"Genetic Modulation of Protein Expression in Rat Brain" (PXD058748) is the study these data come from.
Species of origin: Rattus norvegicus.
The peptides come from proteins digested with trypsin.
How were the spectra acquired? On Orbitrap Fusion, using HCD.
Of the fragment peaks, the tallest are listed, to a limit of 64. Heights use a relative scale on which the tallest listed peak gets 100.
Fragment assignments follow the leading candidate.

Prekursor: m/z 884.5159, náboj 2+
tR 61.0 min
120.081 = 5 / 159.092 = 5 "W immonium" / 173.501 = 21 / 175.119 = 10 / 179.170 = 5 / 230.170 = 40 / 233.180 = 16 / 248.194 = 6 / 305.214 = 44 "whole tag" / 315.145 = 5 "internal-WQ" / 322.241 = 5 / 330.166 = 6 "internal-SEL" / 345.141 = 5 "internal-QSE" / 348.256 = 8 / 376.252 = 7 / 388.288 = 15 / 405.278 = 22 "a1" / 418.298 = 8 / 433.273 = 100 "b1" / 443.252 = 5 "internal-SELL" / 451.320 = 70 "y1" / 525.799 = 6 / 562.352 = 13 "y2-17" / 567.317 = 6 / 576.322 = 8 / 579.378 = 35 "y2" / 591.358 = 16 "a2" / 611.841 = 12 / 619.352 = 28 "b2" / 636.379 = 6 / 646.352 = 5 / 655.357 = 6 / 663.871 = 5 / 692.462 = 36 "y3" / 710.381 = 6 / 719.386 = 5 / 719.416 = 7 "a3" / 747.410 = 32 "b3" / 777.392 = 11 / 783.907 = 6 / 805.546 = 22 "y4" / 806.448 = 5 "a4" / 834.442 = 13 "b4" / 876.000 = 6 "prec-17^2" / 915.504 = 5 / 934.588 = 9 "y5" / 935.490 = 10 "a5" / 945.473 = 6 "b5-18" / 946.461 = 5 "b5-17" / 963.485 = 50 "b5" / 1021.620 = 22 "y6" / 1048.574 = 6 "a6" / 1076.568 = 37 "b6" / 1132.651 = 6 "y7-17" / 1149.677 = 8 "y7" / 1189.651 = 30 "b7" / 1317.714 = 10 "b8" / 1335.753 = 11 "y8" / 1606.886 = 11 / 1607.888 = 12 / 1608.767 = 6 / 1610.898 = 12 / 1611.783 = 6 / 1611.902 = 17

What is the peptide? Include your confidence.
[+304.2071]-QWQSELLQK[+304.2071] (near certain)

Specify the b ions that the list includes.
b1, b2, b3, b4, b5, b6, b7 and b8.

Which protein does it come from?
Potassium channel tetramerization domain containing 8 (Kctd8, A0ABK0LAW4), residues 475 to 483.